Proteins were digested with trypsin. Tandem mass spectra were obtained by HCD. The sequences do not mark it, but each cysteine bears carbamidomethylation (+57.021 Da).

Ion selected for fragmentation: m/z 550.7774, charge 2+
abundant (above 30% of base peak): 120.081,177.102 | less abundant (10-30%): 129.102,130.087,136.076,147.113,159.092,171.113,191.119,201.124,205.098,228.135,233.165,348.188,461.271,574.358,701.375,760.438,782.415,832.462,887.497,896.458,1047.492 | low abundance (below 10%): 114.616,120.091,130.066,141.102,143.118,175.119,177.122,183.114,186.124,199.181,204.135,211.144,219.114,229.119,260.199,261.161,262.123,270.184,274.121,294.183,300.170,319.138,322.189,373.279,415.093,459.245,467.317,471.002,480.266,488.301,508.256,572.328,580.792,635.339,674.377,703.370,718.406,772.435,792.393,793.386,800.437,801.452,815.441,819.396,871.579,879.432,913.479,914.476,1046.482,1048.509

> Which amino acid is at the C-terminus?
K = lysine.

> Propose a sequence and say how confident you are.
GFNFM(ox)DLLK
Match probability: 99%
Alternative assignments: none

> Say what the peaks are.
y1 = 147.113, y2 = 260.199, y3 = 373.279, y4 = 488.301, y5 = 635.339, y6 = 782.415, y7 = 896.458, b2 = 205.098, b3 = 319.138, y1-H2O = 129.102, y1-NH3 = 130.087, y7-NH3 = 879.432, a2 = 177.102, immonium F = 120.081
Probably co-isolated: IGVAFLNNDMLHFR (3+), giving b2 = 171.113, y1 = 175.119, y2 = 322.189, y3 = 459.245, y4 = 572.328, y5 = 703.370, y8 = 1046.482